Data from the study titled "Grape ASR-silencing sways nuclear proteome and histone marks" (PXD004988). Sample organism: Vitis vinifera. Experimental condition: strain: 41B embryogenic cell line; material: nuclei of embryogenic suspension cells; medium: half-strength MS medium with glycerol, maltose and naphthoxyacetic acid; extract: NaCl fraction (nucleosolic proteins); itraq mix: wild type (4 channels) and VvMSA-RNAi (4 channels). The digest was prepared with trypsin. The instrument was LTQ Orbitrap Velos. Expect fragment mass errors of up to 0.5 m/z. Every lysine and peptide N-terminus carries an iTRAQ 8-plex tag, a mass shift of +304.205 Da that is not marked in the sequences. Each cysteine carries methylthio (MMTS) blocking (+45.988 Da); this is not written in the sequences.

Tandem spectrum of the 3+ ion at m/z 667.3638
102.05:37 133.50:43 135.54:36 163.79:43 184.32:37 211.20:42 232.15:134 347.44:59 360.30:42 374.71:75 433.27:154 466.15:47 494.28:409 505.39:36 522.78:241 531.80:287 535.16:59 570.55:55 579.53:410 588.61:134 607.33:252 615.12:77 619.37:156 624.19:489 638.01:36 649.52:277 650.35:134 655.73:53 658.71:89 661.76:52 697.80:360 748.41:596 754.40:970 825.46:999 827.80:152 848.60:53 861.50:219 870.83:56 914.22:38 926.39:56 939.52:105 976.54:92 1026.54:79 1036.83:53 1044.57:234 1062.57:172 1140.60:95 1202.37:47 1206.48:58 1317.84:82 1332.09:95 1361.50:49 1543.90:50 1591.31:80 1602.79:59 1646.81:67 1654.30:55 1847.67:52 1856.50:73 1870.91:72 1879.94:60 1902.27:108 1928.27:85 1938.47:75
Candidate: QSVELNSIAFLFDGR (confidence 99%)
Modified residues: only the fixed ones | Calculated mass: 1999.0681 Da | Precursor mass error: +0.7 ppm | Bond coverage: 11 of 14
Marked peaks: 232.15 is y2, 494.28 is y4, 607.33 is y5, 754.40 is y6, 825.46 is y7, 570.55 is y10++, 433.27 is b1, 619.37 is b3, 748.41 is b4, 374.71 is b4++, 861.50 is b5, 1062.57 is b7, 531.80 is b7++, 588.61 is b8++, 624.19 is b9++, 697.80 is b10++, 827.80 is b12++, 1044.57 is b7-H2O, 522.78 is b7-H2O++, 579.53 is b8-H2O++